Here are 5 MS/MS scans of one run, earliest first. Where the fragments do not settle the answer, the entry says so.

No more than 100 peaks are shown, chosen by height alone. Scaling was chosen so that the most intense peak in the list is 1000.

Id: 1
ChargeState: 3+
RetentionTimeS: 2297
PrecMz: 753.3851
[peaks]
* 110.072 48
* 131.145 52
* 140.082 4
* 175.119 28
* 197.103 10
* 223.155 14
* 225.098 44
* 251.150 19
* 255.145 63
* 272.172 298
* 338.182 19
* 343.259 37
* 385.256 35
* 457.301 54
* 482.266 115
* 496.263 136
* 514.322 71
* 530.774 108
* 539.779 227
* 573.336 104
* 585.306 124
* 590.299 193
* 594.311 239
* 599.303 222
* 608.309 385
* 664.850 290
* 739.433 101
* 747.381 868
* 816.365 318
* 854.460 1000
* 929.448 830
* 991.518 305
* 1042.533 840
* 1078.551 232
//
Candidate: (tmt)-LNGPQDHSHLLY(ph)STIPR picked at isotope +1
Estimated confidence: confident, 99%
Labelled peaks:
110.072: H immonium
131.145: tag reporter
175.119: y1
197.103: internal HS-CO
223.155: internal HL-CO
225.098: internal HS
251.150: internal HL
255.145: y2-NH3
272.172: y2
338.182: internal SHL
343.259: b1
385.256: y3
457.301: b2
496.263: b7^2
514.322: b3
530.774: b8-H2O^2
539.779: b8^2
573.336: y5
590.299: y9^2
599.303: b9-H2O^2
608.309: b9^2
664.850: b10^2
739.433: b5
747.381: prec-NH3^3
816.365: y6
854.460: b6
929.448: y7
991.518: b7
1042.533: y8
1078.551: b8

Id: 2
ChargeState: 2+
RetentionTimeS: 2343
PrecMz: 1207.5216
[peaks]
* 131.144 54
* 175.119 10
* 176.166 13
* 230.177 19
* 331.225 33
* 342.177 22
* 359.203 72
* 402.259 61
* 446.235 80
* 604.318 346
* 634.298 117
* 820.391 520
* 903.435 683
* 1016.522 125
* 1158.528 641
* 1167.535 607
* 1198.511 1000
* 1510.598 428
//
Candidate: (tmt)-TASDTDSSY(ph)C(cam)IPTAGMSPSR picked at isotope +1
Estimated confidence: leaning, 65%
Other candidates: (tmt)-TASDTDSS(ph)YC(cam)IPTAGMSPSR picked at isotope +1 (doubtful, 10%); (tmt)-TASDTDS(ph)SYC(cam)IPTAGMSPSR picked at isotope +1 (doubtful, 10%)
The doubt is over which residue is modified.
Labelled peaks for the leading candidate:
131.144: tag reporter
175.119: y1
342.177: y3-NH3
359.203: y3
402.259: b2
446.235: y4
604.318: b4
634.298: y6
820.391: b6
903.435: y9
1016.522: y10
1158.528: y11-H2O
1198.511: prec-NH3^2
1510.598: b11

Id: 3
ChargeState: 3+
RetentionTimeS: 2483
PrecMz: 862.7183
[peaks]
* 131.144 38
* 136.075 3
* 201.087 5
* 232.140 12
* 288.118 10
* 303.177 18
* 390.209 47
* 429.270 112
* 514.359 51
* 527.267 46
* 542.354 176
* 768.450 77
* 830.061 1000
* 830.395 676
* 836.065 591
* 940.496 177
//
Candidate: (tmt)-AQIPEGDY(ph)LSY(ph)REFHSAGR picked at isotope +1
Estimated confidence: leaning, 65%
Other candidates: (tmt)-AQIPEGDY(ph)LS(ph)YREFHSAGR picked at isotope +1 (doubtful, 15%); (tmt)-AQIPEGDYLS(ph)Y(ph)REFHSAGR picked at isotope +1 (doubtful, 10%)
The doubt is over which residue is modified.
Labelled peaks for the leading candidate:
131.144: tag reporter
136.075: Y immonium
232.140: y2
303.177: y3
390.209: y4
429.270: b2
514.359: a3
527.267: y5
542.354: b3
768.450: b5
940.496: b7

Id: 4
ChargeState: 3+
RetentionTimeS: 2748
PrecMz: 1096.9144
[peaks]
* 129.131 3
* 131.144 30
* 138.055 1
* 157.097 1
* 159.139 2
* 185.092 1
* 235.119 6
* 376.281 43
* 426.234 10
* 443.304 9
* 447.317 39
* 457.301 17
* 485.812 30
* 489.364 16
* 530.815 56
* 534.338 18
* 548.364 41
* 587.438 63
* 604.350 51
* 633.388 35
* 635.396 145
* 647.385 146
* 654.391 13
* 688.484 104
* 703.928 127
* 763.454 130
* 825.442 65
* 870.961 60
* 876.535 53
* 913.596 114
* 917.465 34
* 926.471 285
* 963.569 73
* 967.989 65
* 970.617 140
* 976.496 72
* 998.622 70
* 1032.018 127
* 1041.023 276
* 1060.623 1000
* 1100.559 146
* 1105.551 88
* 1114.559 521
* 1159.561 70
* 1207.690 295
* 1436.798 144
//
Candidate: (tmt)-K(tmt)TPQGPPEIY(ph)SDTQFPSLQSTAK(tmt) picked at isotope +1
Estimated confidence: confident, 99%
Labelled peaks:
129.131: tag reporter
131.144: tag reporter
157.097: internal PS-CO
185.092: internal PS
376.281: y1
426.234: internal PSLQ
447.317: y2
457.301: b4^2
485.812: b5^2
530.815: y8^2
534.338: b6^2
548.364: y3
587.438: b1
604.350: y9^2
635.396: y4
647.385: b8^2
688.484: b2
703.928: b9^2
763.454: y5
825.442: b10^2
876.535: y6
913.596: b4
917.465: b12-H2O^2
926.471: b12^2
963.569: y7
967.989: b13-H2O^2
970.617: b5
1032.018: b14-H2O^2
1041.023: b14^2
1060.623: y8
1105.551: b15-H2O^2
1114.559: b15^2
1159.561: y18^2
1207.690: y9
1436.798: y11

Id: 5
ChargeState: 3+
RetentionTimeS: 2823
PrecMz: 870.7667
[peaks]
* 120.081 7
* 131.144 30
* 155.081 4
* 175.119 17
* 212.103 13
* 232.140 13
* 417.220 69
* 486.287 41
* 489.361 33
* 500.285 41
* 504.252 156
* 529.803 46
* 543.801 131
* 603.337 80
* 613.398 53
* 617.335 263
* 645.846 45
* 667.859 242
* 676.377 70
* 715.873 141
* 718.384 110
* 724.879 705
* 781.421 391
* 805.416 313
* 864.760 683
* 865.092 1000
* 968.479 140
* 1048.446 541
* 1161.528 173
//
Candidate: (tmt)-QRVPTGMSFTNIY(ph)STLSGQGR picked at isotope +1
Estimated confidence: confident, 98%
Labelled peaks:
120.081: F immonium
131.144: tag reporter
175.119: y1
232.140: y2
417.220: y4
500.285: b7^2
504.252: y5
543.801: b8^2
613.398: b3
617.335: y6
667.859: b10^2
715.873: b11-H2O^2
718.384: y7
724.879: b11^2
781.421: b12^2
805.416: y8
864.760: prec-NH3^3
865.092: prec-NH3^3 isotope
1048.446: y9
1161.528: y10

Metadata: Taxonomy: Homo sapiens. Cells lysed in denaturing buffer, reduced/alkylated, trypsin digested, desalted; anti-phosphotyrosine (pY-1000) immunoprecipitation, TMT labelling, IMAC enrichment; nanoLC-MS/MS on Q Exactive HF-X with TMT quantification. Conditions of this sample: material: KRAS G12C lung cancer cell lines; genotype: KRAS G12C; extract: phosphotyrosine peptide enrichment (anti-pY-1000 and IMAC). Digestion enzyme: trypsin.